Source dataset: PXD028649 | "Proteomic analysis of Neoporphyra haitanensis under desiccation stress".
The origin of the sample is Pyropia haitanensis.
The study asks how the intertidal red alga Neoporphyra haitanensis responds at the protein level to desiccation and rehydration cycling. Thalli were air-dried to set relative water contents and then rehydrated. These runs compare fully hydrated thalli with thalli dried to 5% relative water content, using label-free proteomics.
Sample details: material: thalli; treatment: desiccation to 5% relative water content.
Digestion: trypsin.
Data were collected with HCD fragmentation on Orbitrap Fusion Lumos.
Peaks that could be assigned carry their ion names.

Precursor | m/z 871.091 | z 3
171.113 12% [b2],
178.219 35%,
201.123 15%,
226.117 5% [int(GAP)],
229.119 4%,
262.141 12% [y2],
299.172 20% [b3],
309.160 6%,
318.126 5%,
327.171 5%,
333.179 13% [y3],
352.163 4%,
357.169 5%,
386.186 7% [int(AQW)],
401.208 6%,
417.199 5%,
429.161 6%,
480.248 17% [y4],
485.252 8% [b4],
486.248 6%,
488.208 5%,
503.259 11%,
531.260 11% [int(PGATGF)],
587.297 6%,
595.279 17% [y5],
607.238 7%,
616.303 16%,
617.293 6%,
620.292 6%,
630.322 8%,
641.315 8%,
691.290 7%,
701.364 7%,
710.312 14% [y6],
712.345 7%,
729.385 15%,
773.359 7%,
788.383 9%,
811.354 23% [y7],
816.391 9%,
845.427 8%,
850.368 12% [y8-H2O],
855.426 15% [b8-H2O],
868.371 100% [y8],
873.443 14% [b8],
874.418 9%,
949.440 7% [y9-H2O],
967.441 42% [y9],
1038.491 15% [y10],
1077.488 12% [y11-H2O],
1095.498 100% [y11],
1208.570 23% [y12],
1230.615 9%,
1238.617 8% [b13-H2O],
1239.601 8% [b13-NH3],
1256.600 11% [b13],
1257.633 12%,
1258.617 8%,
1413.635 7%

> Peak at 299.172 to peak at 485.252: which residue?
It works out to 186.080, which fits tryptophan (W) (residue mass 186.079).

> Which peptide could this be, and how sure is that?
VAQWM[Oxidation]LGAPGATGFIGAVGTDDFADK - 0.95

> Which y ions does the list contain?
y2, y3, y4, y5, y6, y7, y8, y9, y10, y11 and y12.

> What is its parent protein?
Uncharacterized protein (I4F81_006778, A0ACC3C366, Pyropia yezoensis), residues 81 to 106.